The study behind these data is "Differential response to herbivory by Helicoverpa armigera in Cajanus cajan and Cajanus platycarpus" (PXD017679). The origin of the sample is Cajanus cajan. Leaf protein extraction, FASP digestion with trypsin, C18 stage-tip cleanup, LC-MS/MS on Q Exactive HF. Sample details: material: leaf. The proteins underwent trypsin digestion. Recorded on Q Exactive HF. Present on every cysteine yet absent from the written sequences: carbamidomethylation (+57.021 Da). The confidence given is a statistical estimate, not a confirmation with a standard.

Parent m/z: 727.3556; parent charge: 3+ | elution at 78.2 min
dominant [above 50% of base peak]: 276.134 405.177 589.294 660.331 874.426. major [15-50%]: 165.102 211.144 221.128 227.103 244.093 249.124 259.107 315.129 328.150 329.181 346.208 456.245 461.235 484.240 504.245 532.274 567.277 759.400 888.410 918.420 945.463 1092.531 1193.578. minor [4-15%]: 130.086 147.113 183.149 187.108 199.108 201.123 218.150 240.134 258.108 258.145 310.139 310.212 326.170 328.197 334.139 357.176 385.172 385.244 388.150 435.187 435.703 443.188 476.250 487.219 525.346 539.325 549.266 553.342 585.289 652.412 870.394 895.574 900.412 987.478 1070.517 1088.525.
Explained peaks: -
First choice: not identified
Neutral mass: 2179.045 Da